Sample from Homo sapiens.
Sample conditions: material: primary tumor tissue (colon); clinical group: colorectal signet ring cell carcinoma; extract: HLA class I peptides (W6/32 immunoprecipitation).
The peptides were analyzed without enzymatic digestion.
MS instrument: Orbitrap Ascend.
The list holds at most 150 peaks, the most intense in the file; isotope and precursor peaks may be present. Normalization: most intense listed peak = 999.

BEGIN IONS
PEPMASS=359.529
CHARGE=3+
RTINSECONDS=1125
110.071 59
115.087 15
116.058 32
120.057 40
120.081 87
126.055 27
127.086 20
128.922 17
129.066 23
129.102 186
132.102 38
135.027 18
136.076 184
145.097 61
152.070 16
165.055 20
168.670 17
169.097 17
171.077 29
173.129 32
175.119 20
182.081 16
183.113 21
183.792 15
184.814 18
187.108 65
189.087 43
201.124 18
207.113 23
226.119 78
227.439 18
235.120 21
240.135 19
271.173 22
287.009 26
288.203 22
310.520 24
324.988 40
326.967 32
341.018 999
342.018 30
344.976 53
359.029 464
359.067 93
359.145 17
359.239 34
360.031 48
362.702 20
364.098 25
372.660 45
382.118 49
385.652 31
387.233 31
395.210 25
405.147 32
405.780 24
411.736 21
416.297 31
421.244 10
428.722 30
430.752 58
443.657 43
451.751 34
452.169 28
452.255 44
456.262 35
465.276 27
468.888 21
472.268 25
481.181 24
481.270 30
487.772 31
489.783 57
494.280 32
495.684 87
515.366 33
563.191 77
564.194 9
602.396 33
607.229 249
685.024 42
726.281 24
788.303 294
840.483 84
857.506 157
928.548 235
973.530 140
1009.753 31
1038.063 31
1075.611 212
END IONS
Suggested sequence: SESGNSVKRL
Certainty: 90%
Modified residues: none
Formula: C43H77N15O17
Theoretical neutral mass: 1075.5622 Da
Backbone bonds with an ion: 7 of 9
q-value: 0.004
Species: Homo sapiens
Neutral mass: 1075.565 Da
Assigned peaks:
y8²⁺ 430.75
a2 189.09
y1 132.10
y4 515.37
y5 602.40
y7²⁺ 387.23
y3 416.30
y2 288.20
y2-NH3 271.17